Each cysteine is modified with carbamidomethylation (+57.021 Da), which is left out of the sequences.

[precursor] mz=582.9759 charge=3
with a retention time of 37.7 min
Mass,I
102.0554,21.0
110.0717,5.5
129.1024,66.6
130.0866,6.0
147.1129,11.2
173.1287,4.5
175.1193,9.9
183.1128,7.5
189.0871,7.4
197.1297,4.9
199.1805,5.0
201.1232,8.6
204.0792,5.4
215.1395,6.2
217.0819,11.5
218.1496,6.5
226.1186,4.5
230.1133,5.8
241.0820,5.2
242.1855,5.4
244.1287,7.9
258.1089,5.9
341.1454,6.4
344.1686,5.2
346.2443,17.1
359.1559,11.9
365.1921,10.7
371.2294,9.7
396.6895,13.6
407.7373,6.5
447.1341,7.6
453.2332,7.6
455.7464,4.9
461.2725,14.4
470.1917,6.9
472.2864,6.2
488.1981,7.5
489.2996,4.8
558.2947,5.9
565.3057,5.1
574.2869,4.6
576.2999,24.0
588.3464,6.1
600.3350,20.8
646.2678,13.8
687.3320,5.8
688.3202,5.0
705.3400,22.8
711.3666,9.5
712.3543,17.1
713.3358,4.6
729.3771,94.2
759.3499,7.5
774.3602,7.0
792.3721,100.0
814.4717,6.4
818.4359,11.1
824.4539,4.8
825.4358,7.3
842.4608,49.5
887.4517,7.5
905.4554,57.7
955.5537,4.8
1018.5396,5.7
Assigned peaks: {"102.0554": "immonium E", "129.1024": "y1-H2O", "130.0866": "y1-NH3", "147.1129": "y1", "189.0871": "int. SE-CO", "201.1232": "y2-NH3", "217.0819": "int. SE", "218.1496": "y2", "230.1133": "int. TQ", "242.1855": "b2", "244.1287": "int. DK", "258.1089": "int. QE", "341.1454": "int. ETQ-H2O", "344.1686": "y6-H2O^2", "346.2443": "y3", "359.1559": "int. ETQ", "365.1921": "b6^2", "371.2294": "b3", "396.6895": "y7^2", "447.1341": "int. SEDD", "453.2332": "y8^2", "461.2725": "y4", "488.1981": "int. ETQE", "576.2999": "y5", "600.3350": "b5", "687.3320": "y6-H2O", "688.3202": "y6-NH3", "705.3400": "y6", "711.3666": "b6-H2O", "712.3543": "b6-NH3", "729.3771": "b6", "774.3602": "y7-H2O", "792.3721": "y7", "814.4717": "a7", "824.4539": "b7-H2O", "825.4358": "b7-NH3", "842.4608": "b7", "887.4517": "y8-H2O", "905.4554": "y8", "955.5537": "b8", "1018.5396": "y9"}
ID: KLETQEILSEDDKAK [very high]
Modifications: none; Elemental formula: C74H127N19O29; Calculated mass: 1745.9047 Da; Cleavages seen: 12 of 14; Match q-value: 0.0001; Protein match: Bromodomain adjacent to zinc finger domain protein 2A (Baz2a, Q91YE5); Position in protein: 687-701; Organism: Mus musculus; Neutral mass: 1745.906 Da; Stretches of unproven order: K1-L2, T4-Q5

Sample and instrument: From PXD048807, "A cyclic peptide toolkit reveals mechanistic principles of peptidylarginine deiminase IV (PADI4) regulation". The sample derives from Mus musculus. The sample: strain: E14 mouse embryonic stem cells; material: cell lysate; genotype: stable expression of human PADI4; extract: cyclic peptide pull-down. The peptides come from proteins digested with trypsin. Fragmentation was carried out by HCD, with Q Exactive as the instrument.